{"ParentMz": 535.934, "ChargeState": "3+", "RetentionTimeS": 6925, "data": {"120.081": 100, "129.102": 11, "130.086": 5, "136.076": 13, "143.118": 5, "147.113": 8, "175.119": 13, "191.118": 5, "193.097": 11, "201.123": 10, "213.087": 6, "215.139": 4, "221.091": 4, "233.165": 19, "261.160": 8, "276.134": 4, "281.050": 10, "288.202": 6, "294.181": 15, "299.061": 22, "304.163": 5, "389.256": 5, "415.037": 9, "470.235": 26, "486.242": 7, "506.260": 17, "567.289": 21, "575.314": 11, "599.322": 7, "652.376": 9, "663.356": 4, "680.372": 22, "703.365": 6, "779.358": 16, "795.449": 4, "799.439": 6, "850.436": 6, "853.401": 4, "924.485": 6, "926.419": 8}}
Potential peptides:
1. TRPDPLFGSEPDFK	0.99
Modifications: none | Cleavages seen: 7 of 13 | Neutral mass: 1604.780 Da | Order not shown by the fragments: T1-D4, G8-E10, P11-D12
Explained peaks: 120.081 = Imm-F | 129.102 = y1-H2O | 130.086 = y1-NH3 | 147.113 = y1 | 213.087 = internal PD | 233.165 = internal LF-CO | 261.160 = internal LF | 294.181 = y2 | 470.235 = b4 | 506.260 = y4 | 567.289 = b5 | 652.376 = a6 | 680.372 = b6 | 779.358 = y7 | 926.419 = y8

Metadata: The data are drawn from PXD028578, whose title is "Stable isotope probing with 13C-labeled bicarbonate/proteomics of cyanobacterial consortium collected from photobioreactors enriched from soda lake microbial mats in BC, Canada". The sample was obtained from Phormidium sp. OSCR. Proteins were proteolysed with trypsin. Spectra were recorded on Q Exactive using HCD fragmentation.